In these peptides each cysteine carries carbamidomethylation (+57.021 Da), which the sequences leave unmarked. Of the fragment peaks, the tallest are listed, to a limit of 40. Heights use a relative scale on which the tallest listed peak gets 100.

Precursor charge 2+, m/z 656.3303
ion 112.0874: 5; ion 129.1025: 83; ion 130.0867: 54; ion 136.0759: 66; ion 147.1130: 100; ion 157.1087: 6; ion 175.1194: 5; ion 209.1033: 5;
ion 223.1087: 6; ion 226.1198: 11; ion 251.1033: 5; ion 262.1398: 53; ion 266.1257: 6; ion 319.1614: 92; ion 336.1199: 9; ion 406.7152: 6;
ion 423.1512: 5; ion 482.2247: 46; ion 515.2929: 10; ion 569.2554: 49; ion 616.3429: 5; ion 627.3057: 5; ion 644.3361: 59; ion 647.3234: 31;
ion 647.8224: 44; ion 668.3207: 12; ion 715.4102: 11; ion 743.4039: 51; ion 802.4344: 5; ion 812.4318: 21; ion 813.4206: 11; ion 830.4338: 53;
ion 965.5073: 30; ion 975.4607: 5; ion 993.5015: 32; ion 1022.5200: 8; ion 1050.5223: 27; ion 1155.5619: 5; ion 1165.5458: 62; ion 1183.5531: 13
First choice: RSLGTEVSYGDK
Chance of being right: 0.99
Other candidates: -
PTMs: none
Precursor mass error: -0.5 ppm
Matched intensity: 94%
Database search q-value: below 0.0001
Protein: Aspartate-semialdehyde dehydrogenase (asd, A1B5R5)
Species: Paracoccus denitrificans
Order not shown by the fragments: S2-T5
Peaks accounted for: 112.0874 -> imm R-NH3 | 129.1025 -> y1-H2O | 130.0867 -> y1-NH3 | 136.0759 -> imm Y | 147.1130 -> y1 | 223.1087 -> int. SY-CO | 251.1033 -> int. SY | 262.1398 -> y2 | 319.1614 -> y3 | 336.1199 -> int. YGD | 406.7152 -> b8-H2O^2 | 423.1512 -> int. SYGD | 482.2247 -> y4 | 515.2929 -> b5 | 569.2554 -> y5 | 616.3429 -> a6 | 627.3057 -> b6-NH3 | 644.3361 -> b6 | 647.3234 -> precursor-H2O^2 | 647.8224 -> precursor-NH3^2 | 668.3207 -> y6 | 715.4102 -> a7 | 743.4039 -> b7 | 812.4318 -> b8-H2O | 830.4338 -> b8 | 965.5073 -> a9 | 993.5015 -> b9 | 1022.5200 -> a10 | 1050.5223 -> b10 | 1155.5619 -> y11 | 1165.5458 -> b11

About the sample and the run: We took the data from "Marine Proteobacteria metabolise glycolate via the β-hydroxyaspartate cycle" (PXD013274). Sample species: Paracoccus denitrificans PD1222. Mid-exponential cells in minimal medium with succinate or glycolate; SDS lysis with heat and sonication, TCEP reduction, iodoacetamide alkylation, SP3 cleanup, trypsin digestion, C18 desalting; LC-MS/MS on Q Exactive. Sample conditions: strain: PD1222; material: cells; time: mid-exponential phase; extract: SDS lysate, tryptic peptides (SP3). Digested with trypsin. Acquisition instrument: Q Exactive.